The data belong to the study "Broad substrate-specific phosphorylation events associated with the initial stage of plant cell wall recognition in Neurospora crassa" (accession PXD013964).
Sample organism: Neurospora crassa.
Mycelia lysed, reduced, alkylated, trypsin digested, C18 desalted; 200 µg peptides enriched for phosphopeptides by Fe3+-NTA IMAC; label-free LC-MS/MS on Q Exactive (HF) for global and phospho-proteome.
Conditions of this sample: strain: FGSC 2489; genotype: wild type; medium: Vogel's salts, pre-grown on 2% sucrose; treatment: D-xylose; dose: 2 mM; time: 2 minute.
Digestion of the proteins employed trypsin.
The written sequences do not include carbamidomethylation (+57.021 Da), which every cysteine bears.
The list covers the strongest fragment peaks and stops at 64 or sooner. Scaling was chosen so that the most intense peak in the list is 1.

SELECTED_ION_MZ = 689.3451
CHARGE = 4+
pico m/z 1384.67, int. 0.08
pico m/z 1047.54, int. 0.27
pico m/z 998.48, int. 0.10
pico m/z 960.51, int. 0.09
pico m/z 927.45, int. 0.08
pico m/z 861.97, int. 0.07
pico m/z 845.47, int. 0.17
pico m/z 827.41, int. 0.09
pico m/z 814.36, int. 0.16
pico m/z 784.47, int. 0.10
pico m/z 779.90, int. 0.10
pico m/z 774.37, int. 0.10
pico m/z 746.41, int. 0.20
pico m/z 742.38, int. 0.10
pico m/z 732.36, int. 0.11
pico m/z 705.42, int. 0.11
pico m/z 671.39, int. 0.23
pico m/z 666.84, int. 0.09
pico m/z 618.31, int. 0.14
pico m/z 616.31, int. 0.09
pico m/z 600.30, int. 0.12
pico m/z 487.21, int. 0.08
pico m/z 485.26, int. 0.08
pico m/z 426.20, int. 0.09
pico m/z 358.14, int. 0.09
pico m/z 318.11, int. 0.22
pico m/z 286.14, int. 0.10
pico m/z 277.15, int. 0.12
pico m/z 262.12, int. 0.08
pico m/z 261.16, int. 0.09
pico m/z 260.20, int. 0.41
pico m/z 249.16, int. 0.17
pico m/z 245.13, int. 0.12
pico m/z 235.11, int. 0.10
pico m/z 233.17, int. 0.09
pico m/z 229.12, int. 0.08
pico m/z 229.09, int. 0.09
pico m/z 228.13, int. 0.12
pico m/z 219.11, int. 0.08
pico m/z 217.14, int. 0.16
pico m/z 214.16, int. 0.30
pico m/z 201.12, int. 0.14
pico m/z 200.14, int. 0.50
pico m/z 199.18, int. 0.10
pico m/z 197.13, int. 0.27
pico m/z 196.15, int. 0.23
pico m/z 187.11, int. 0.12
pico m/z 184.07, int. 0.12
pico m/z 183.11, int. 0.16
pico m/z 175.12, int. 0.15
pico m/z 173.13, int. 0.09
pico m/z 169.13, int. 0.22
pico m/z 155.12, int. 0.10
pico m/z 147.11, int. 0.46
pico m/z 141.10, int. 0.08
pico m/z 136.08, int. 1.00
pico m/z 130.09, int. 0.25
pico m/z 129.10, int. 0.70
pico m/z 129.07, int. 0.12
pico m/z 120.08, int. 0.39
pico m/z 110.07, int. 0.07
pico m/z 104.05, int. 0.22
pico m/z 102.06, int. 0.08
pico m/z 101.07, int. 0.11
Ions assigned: 136.08: imm. Y, 129.10: y1-18, 147.11: y1, 260.20: y2, 214.16: a2, 1047.54: y9, 130.09: y1-17, 104.05: imm. M, 318.11: int. MAD, 746.41: y6, 249.16: int. YL-28, 845.47: y7, 217.14: int. LM-28, 814.36: b8-17, 183.11: int. IS-18, 201.12: int. IS, 618.31: y5, 277.15: int. YL, 245.13: int. LM, 600.30: y5-18, 187.11: int. VS, 732.36: y13^2, 101.07: a1, 235.11: int. AY, 286.14: int. GDL, 998.48: b10-17, 779.90: y14-18^2, 960.51: y8, 173.13: int. IS-28, 426.20: b4-18, 666.84: y12^2, 487.21: int. KQDD, 229.12: int. DL, 927.45: b9-17
Call: QISDSKGDLAYLMADVSDVKQDDIK (90%)
Calculated mass: 2753.3429 Da
Matched intensity: 62%
Bonds covered: 9 of 24
Organism: Neurospora crassa
Measured neutral mass: 2753.351 Da